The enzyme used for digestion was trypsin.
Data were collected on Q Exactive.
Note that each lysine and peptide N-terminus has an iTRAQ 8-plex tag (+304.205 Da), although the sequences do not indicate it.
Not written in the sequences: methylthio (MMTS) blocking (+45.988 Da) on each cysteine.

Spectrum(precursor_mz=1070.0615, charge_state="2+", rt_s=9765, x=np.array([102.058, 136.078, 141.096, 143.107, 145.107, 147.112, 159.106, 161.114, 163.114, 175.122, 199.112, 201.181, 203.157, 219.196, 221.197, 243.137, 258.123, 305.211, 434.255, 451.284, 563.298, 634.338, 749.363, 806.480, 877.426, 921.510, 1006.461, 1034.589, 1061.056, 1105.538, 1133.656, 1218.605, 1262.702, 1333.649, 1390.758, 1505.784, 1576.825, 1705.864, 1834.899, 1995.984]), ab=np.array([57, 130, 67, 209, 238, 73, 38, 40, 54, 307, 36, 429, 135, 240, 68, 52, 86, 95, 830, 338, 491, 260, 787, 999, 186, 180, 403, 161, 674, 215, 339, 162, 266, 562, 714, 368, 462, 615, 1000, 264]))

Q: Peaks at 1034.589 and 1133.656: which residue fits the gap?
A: The residue matching the gap of 99.067 is valine (V), residue mass 99.068.

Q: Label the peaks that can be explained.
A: {"175.12": "y(1) +R", "806.48": "y(6)", "921.51": "y(7) +D", "1034.59": "y(8) +L", "1133.66": "y(9) +V", "1262.70": "y(10) +E", "1390.76": "y(11) +Q", "1505.78": "y(12) +D", "1576.83": "y(13) +A", "1705.86": "y(14) +E", "434.26": "b(1) +E", "563.30": "b(2) +E", "634.34": "b(3) +A", "749.36": "b(4) +D", "877.43": "b(5) +Q", "1006.46": "b(6) +E", "1105.54": "b(7) +V", "1218.61": "b(8) +L", "1333.65": "b(9) +D", "1061.06": "precursor-H2O++", "243.14": "internal LE", "136.08": "imm Y", "305.21": "tag ion"}

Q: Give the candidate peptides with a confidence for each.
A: EEADQEVLDILELYR
Match probability: 99%

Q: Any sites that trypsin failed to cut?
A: No.

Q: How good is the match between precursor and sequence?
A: Since the calculated m/z is 1070.0598, the error works out to +1.6 ppm.

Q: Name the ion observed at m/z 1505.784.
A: At m/z 1505.784: y(12), corresponding to the last 12 residues (DQEVLDILELYR), charge 1+.